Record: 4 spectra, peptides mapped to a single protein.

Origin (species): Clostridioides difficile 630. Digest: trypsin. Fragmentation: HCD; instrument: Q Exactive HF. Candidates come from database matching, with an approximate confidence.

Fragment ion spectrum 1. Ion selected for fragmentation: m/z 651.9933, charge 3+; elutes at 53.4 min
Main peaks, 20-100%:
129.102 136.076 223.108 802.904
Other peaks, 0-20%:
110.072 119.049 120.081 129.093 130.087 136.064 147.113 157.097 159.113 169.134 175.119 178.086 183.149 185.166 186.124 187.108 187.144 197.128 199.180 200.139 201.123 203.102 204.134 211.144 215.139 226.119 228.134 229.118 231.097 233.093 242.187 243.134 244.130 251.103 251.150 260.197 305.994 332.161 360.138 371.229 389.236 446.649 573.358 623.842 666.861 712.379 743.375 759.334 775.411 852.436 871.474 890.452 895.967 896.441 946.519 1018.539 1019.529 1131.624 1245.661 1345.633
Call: YSVTEENLKN(deam)SDAIEIK
P(correct): 98%
Assignments:
mz,ion
129.102,y1-H2O
130.087,y1-NH3
136.076,Imm-Y
147.113,y1
159.113,internal SV-CO
187.108,internal SV
200.139,internal NL-CO
201.123,internal VT
203.102,internal TE-CO
215.139,internal IE-CO
223.108,a2
228.134,internal NL
231.097,internal TE
233.093,b2-H2O
242.187,y2-H2O
243.134,internal IE
244.130,internal KN(deam)
251.103,b2
260.197,y2
332.161,b3-H2O
360.138,internal TEE
371.229,y3-H2O
389.236,y3
573.358,y5
743.375,y13-H2O++
775.411,y7
802.904,y14++
852.436,y15++
890.452,y8
895.967,y16++
1018.539,y9
1131.624,y10
1245.661,y11

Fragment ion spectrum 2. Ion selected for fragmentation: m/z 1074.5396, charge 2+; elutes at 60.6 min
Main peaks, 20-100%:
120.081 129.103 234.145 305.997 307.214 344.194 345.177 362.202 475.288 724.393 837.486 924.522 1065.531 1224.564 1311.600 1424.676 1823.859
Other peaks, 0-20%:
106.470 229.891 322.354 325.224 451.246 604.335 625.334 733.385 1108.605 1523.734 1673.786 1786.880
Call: KPVGQDVISPSC(cam)FEEIQSK
P(correct): 99%
Assignments:
mz,ion
120.081,Imm-F
129.103,y1-H2O
234.145,y2
307.214,b3-H2O
325.224,b3
344.194,y3-H2O
345.177,y3-NH3
362.202,y3
475.288,y4
604.335,y5
625.334,b6
724.393,b7
733.385,y6
837.486,b8
924.522,b9
1065.531,precursor-H2O++
1108.605,b11
1224.564,y10
1311.600,y11
1424.676,y12
1523.734,y13
1673.786,b15
1786.880,b16
1823.859,y16

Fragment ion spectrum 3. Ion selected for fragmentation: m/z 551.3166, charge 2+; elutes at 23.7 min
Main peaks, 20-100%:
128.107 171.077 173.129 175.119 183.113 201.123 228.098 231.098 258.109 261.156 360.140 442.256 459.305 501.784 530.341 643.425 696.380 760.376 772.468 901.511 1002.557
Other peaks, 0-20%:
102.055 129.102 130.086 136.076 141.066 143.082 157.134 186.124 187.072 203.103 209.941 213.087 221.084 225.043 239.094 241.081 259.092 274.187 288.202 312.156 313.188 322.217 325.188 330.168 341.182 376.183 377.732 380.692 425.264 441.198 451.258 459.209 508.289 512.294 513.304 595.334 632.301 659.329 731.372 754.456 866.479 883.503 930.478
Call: VTEEIAK(cam)VR
P(correct): 90%
Assignments:
mz,ion
102.055,Imm-E
173.129,a2
175.119,y1
183.113,b2-H2O
201.123,b2
203.103,internal TE-CO
213.087,internal TE-H2O
231.098,internal TE
241.081,internal EE-H2O
259.092,internal EE
274.187,y2
312.156,b3-H2O
322.217,y5++
330.168,b3
360.140,internal TEE
377.732,y6-H2O++
441.198,b4-H2O
442.256,y7-H2O++
451.258,y7++
459.209,b4
459.305,y3
501.784,y8++
530.341,y4
643.425,y5
754.456,y6-H2O
772.468,y6
883.503,y7-H2O
901.511,y7
1002.557,y8

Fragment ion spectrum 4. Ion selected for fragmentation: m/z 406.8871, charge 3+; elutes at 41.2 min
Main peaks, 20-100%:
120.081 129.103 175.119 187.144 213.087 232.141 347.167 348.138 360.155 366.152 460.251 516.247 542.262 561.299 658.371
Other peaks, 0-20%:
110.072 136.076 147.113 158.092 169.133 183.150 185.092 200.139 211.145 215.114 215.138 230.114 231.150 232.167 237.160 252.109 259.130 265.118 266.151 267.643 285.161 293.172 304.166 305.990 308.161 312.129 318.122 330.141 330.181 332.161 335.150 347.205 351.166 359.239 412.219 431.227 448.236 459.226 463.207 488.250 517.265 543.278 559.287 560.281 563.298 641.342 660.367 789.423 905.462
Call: AKPDFVTIDGR
P(correct): 98%
Assignments:
mz,ion
120.081,Imm-F
158.092,y1-NH3
175.119,y1
185.092,internal PD-CO
187.144,internal TI-CO
200.139,b2
213.087,internal PD
215.114,y2-NH3
215.138,internal TI
232.141,y2
308.161,y8+++
330.141,y3-NH3
347.167,y3
360.155,internal PDF
412.219,b4
459.226,internal PDFV
460.251,y4
488.250,internal KPDF
542.262,b5-NH3
559.287,b5
561.299,y5
660.367,y6
789.423,y7-H2O

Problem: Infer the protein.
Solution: Oxidative stress glutamate synthase (CD630_08280, Q18A21).

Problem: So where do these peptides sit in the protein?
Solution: YSVTEENLKNSDAIEIK (214-230), VTEEIAKVR (248-256), KPVGQDVISPSCFEEIQSK (258-276), AKPDFVTIDGR (314-324).

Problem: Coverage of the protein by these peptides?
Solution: Coverage by residue: 56 of 480 (12%).